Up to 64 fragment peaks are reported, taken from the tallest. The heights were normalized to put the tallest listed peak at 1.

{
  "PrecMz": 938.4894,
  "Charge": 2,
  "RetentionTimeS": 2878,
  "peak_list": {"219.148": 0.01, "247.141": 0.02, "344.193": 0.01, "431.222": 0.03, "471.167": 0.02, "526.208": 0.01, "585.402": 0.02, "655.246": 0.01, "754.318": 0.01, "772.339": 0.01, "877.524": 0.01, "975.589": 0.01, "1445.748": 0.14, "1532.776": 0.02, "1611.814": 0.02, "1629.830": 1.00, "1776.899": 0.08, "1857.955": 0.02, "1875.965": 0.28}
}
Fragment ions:
y14: 1629.830
precursor: 1875.965
y12: 1445.748
y15: 1776.899
b4: 431.222
y14-18: 1611.814
b2: 247.141
int PDEE: 471.167
y13: 1532.776
y5: 585.402
int PSPDEE: 655.246
y8: 975.589
a2: 219.148
int PSPDE: 526.208
b7: 772.339
b3: 344.193
ID: VFPSPDEEVYQLALLR
Probability correct: 90%
Mods: none
Calculated monoisotopic mass: 1874.9778 Da
Matched intensity: 97%
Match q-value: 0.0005
Protein: Laccase BP76 (A0A0S3AND7)
Position in protein: 354-369
Measured neutral mass: 1874.964 Da

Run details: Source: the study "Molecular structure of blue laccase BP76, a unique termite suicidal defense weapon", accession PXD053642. Biological source: Neocapritermes taracua. The enzyme used for digestion was trypsin. Acquisition was done on timsTOF SCP.